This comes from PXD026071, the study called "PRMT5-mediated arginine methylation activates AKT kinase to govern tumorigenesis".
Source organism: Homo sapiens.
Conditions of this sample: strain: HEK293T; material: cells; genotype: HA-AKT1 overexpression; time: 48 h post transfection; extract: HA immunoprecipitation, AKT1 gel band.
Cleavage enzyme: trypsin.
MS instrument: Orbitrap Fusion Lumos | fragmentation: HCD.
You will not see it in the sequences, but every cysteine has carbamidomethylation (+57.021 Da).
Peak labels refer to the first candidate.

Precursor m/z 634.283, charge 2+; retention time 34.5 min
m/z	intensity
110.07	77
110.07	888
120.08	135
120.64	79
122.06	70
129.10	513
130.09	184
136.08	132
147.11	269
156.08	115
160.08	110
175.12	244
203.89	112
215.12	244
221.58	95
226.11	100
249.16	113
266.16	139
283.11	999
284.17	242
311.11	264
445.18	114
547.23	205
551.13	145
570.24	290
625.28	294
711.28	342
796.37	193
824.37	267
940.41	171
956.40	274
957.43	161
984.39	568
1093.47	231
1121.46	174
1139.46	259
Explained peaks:
147.11 → y1 +K
284.17 → y2 +H
311.11 → b2 +M[+31.9898]F
711.28 → b5 +EDR
824.37 → b6 +L
984.39 → b7 +C
1121.46 → b8 +H
129.10 → y1-H2O
130.09 → y1-NH3
266.16 → y2-H2O
283.11 → a2
796.37 → a6
956.40 → a7
625.28 → precursor-H2O²⁺
110.07 → H immonium
120.08 → F immonium
First choice: M[+31.9898]FEDRLCHK
Est. probability: 0.90
Other contenders: none found
Modifications: dioxidation on M1; Intensity explained: 65%; Bond coverage: 5 of 8; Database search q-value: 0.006